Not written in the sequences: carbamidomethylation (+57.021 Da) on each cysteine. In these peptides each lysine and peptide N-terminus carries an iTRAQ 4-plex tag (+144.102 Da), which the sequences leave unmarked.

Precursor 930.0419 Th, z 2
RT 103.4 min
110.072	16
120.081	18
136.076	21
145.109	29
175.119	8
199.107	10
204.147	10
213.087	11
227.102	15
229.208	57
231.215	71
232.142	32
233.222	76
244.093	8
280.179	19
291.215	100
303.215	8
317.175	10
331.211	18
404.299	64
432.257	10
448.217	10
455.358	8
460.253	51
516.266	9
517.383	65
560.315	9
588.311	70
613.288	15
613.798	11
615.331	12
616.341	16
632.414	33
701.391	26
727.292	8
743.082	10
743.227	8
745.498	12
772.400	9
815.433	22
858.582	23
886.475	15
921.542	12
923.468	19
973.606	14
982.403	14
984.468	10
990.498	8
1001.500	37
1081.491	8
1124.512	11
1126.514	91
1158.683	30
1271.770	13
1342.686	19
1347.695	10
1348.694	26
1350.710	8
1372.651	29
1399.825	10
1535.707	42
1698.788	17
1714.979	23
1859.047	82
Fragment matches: 291.215 [y1 +K]; 404.299 [y2 +L]; 517.383 [y3 +L]; 632.414 [y4 +D]; 745.498 [y5 +L]; 858.582 [y6 +L]; 973.606 [y7 +D]; 1158.683 [y9 +NA]; 1271.770 [y10 +L]; 1399.825 [y11 +Q]; 232.142 [b1 +S]; 331.211 [b2 +V]; 460.253 [b3 +E]; 588.311 [b4 +Q]; 701.391 [b5 +L]; 815.433 [b6 +N]; 886.475 [b7 +A]; 1001.500 [b8 +D]; 1342.686 [b11 +LLD]; 984.468 [b8-NH3]; 204.147 [a1]; 303.215 [a2]; 432.257 [a3]; 560.315 [a4]; 145.109 [cleaved tag]
Proposed sequence: SVEQLNADLLDLLK 0.99
Modified residues: only the fixed ones | Calculated mass: 1858.0655 Da | Precursor error: +2.0 ppm | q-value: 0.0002 | Source protein: Large ribosomal subunit protein uL29 (rpmC, Q5F5T5) | Protein's organism: Neisseria gonorrhoeae | Precursor neutral mass: 1858.069 Da | Order not shown by the fragments: none

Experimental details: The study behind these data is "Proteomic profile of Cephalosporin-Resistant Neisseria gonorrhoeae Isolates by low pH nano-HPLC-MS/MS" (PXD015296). Sample origin: Neisseria gonorrhoeae. Sample details: material: cells; medium: GC agar; time: 20 h growth; extract: whole-cell lysate, tryptic peptides; itraq channels: reference strain ATCC 49226 (114) and three cephalosporin-resistant clinical isolates (115, 116, 117). Enzyme used for proteolysis: trypsin. MS used: Q Exactive.